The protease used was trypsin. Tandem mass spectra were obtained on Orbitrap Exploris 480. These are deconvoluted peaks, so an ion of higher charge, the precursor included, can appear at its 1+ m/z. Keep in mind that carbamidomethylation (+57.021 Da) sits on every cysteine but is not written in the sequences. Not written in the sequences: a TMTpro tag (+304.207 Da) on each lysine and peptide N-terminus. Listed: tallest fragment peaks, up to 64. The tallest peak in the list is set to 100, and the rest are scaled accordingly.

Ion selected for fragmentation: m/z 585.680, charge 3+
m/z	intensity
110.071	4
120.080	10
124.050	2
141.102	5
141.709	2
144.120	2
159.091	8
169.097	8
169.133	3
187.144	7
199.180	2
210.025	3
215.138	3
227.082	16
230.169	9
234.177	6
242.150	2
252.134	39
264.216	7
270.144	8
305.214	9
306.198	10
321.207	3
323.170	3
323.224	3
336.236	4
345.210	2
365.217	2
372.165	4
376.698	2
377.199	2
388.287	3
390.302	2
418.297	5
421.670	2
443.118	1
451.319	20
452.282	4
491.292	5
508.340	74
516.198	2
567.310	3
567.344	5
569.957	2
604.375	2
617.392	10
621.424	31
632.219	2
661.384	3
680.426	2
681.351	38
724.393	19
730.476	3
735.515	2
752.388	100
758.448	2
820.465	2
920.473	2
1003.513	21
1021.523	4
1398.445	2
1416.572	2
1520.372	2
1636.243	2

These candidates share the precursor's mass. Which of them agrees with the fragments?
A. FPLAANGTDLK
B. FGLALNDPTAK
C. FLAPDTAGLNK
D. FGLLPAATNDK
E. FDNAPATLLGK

FDNAPATLLGK, listed as E.

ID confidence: confident
Ions assigned: y1 451.32, y2 508.34, y3 621.42, b1 452.28, b2 567.31, b3 681.35, b4 752.39, b6 920.47, b7 1021.52, b7-H2O 1003.51, a4 724.39, int(AP-CO) 141.10, int(AP) 169.10, int(TL-CO) 187.14, int(TL) 215.14, int(PAT-H2O) 252.13, int(PAT) 270.14, F immonium 120.08, tag ion 305.21